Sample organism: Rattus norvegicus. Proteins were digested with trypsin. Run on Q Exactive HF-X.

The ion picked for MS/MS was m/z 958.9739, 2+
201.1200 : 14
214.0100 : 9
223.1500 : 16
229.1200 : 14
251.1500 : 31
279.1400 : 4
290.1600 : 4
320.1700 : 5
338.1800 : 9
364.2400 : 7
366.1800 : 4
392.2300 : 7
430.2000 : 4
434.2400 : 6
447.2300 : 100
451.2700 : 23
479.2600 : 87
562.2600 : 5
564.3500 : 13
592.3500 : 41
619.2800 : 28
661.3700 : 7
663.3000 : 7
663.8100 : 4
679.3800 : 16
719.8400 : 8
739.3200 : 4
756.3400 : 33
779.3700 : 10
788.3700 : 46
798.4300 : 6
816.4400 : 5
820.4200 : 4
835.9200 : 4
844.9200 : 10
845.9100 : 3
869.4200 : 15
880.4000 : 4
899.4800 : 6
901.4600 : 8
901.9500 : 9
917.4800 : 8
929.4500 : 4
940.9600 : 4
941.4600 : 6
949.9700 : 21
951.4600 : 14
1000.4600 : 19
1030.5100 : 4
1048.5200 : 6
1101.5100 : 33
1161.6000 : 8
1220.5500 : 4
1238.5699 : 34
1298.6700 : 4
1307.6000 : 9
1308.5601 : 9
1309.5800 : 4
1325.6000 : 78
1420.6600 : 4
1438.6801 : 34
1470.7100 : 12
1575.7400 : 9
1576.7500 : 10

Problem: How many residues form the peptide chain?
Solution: Residues: 17.

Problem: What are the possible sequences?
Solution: DLIHLSHTMLHGDGTNR (firm, 99%)

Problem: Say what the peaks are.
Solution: y(4) = 447.2300; y(5) = 562.2600; y(6) = 619.2800; y(7) = 756.3400; y(8) = 869.4200; y(9) = 1000.4600; y(10) = 1101.5100; y(11) = 1238.5699; y(12) = 1325.6000; y(12)++ = 663.3000; y(13) = 1438.6801; y(13)++ = 719.8400; y(14) = 1575.7400; y(14)++ = 788.3700; y(15)++ = 844.9200; y(16)++ = 901.4600; b(2) = 229.1200; b(4) = 479.2600; b(5) = 592.3500; b(6) = 679.3800; b(7) = 816.4400; b(8) = 917.4800; b(9) = 1048.5200; b(10) = 1161.6000; b(11) = 1298.6700; b(13) = 1470.7100; y(4)-NH3 = 430.2000; y(7)-NH3 = 739.3200; y(11)-H2O = 1220.5500; y(12)-H2O = 1307.6000; y(12)-NH3 = 1308.5601; y(13)-H2O = 1420.6600; y(14)-H2O++ = 779.3700; y(15)-H2O++ = 835.9200; b(6)-H2O = 661.3700; b(7)-H2O = 798.4300; b(8)-H2O = 899.4800; b(9)-H2O = 1030.5100; a(2) = 201.1200; a(5) = 564.3500; precursor-H2O++ = 949.9700; int(IH) = 251.1500; int(HLS-H2O) = 320.1700; int(HLS) = 338.1800; y(14) iso1 = 1576.7500

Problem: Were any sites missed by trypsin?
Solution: Zero.

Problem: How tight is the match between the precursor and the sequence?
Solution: Calculation gives m/z 958.9734, hence an error of +0.5 ppm.